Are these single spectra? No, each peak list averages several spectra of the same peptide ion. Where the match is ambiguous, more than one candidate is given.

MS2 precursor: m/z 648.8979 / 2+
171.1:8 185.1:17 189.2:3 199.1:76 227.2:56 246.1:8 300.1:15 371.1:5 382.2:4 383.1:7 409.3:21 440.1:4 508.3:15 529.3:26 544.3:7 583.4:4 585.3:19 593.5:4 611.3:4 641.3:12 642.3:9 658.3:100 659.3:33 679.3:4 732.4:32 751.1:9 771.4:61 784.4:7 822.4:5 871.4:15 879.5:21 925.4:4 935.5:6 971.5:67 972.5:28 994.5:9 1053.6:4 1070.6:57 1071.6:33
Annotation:
658.3 → y6
771.4 → y7 +L
971.5 → y9 +TV
1070.6 → y10 +V
227.2 → b2 +LI
544.3 → y5-NH3
641.3 → y6-NH3
1053.6 → y10-NH3
583.4 → y11-H2O++
409.3 → b4-H2O
508.3 → b5-H2O
199.1 → a2
659.3 → y6 13C
972.5 → y9 13C
1071.6 → y10 13C
Candidate: LIVTVLPSLGER - 90%
Modified residues: none | Elemental formula: C59H105N15O17 | Theoretical neutral mass: 1295.7813 Da | Intensity explained: 70% | Bonds covered: 4 of 11 | Residues the ladder does not order: T4-V5, P7-R12

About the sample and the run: Species: Zea mays. Fragmentation used: HCD. MS2 resolution: low (0.5 m/z tolerance).